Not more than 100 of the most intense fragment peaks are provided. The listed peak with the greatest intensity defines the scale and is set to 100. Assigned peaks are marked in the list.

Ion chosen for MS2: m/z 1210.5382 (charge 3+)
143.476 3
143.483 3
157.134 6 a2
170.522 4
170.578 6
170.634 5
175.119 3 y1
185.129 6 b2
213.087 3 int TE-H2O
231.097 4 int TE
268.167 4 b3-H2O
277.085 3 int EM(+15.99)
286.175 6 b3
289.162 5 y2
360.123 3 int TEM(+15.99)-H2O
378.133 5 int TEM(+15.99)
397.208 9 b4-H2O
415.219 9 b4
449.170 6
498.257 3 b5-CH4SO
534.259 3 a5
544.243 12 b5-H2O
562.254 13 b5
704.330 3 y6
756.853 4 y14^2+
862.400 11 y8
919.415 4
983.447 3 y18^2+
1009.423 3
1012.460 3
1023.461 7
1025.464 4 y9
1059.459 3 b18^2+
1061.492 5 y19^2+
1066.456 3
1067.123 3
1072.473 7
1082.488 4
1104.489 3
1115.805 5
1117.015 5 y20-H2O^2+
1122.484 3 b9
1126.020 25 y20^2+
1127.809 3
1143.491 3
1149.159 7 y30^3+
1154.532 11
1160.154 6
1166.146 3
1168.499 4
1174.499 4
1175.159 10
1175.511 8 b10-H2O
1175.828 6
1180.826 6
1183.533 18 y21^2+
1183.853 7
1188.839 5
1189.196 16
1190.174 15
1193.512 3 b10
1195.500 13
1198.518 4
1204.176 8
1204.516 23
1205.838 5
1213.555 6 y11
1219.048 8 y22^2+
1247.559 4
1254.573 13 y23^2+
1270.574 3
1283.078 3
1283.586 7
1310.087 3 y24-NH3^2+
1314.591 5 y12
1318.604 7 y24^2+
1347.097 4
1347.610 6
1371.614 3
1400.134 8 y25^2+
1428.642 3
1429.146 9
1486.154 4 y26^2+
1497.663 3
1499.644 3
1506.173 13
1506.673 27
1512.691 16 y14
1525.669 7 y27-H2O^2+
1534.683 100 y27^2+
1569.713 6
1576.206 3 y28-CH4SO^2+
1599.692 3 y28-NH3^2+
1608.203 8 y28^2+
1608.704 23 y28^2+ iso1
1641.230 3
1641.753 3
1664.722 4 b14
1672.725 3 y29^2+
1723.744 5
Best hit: ALTEM(+15.99)PD(+57.02)YQAADERPNNQPTTSTYGTANTENR
Estimated probability: 0.75
Precursor neutral mass: 3628.593 Da

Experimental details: Organism(s): Caenorhabditis elegans. Sample details: treatment: BS3 cross-linking; dose: 0.5 mM BS3; extract: in-gel trypsin digest of cross-linked bands. The digestion used trypsin. The mass spectrometer used for acquisition was Orbitrap Ascend.